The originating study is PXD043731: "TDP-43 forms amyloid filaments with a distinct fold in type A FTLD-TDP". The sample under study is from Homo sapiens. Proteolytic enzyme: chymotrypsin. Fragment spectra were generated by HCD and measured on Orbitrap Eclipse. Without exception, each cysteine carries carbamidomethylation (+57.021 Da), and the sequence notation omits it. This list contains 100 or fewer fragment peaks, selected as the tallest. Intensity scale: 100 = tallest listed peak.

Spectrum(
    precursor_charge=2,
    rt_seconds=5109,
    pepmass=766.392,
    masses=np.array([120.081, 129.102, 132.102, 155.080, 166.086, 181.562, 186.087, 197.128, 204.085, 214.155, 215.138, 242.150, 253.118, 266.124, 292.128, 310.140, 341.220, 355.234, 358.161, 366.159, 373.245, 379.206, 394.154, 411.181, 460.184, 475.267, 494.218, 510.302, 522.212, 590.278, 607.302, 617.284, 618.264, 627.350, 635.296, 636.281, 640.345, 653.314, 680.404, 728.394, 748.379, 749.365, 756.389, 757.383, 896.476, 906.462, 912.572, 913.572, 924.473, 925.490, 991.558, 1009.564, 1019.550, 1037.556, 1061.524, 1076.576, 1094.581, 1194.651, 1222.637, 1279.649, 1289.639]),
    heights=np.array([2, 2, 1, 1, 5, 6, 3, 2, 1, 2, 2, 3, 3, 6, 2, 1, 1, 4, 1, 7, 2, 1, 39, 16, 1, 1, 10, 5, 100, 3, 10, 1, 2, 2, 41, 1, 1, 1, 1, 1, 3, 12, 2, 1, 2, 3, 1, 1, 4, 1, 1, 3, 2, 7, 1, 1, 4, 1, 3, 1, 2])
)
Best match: ELDLREPALGQGSF
Confidence: 90%
Modified residues: none | Chemical formula: C67H106N18O23 | Explained intensity: 17% | Cleavages seen: 11 of 13 | Protein match: Ribosomal protein S6 kinase alpha-4 (RPS6KA4, O75676) | Order not shown by the fragments: E1-L2, P7-A8
Identified fragments: 166.09: y1+ | 253.12: y2+ | 310.14: y3+ | 1061.52: y10+ | 1289.64: y12+ | 358.16: b3+ | 627.35: b5+ | 756.39: b6+ | 924.47: b8+ | 1037.56: b9+ | 1094.58: b10+ | 1222.64: b11+ | 1279.65: b12+ | 640.35: b12++ | 292.13: y3-H2O+ | 906.46: b8-H2O+ | 1019.55: b9-H2O+ | 1076.58: b10-H2O+ | 215.14: a2+ | 728.39: a6+ | 896.48: a8+ | 1009.56: a9+ | 1194.65: a11+ | 757.38: precursor-H2O++ | 120.08: imm F